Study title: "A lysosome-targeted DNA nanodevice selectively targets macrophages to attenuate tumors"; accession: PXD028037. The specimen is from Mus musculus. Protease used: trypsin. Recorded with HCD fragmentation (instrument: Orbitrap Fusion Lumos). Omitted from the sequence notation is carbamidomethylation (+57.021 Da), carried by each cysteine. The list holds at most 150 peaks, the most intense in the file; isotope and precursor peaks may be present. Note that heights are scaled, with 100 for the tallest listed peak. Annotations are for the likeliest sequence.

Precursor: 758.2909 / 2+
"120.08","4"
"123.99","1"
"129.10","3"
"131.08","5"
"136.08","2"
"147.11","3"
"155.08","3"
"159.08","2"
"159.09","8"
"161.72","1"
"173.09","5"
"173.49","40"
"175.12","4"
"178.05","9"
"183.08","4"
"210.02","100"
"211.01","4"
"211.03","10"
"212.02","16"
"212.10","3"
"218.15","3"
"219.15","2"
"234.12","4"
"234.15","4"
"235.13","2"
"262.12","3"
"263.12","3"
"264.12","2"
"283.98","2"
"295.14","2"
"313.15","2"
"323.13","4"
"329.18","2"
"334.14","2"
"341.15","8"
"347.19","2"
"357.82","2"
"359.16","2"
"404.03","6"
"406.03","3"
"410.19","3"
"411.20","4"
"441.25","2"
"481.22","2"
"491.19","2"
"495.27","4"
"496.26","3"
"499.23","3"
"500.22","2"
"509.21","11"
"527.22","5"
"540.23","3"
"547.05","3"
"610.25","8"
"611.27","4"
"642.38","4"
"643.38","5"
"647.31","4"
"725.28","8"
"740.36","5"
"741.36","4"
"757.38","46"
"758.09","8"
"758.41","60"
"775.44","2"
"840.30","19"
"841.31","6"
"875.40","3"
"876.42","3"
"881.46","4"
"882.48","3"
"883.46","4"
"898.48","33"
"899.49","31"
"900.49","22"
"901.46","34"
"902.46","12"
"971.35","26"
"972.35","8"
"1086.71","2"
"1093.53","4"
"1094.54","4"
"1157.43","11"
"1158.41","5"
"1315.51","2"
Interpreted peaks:
147.11 → y1
234.15 → y2
509.21 → y4
610.25 → y5
725.28 → y6
840.30 → y7
971.35 → y8
1157.43 → y9
1315.51 → y11
359.16 → b4
129.10 → y1-H2O
491.19 → y4-H2O
183.08 → b2-H2O
341.15 → b4-H2O
527.22 → b5-H2O
173.09 → a2
159.09 → Imm-W
841.31 → y7 iso1
972.35 → y8 iso1
Call: EAGTWMDDTCDSK [very high, 99%]
Modifications: only the fixed ones | Species: Mus musculus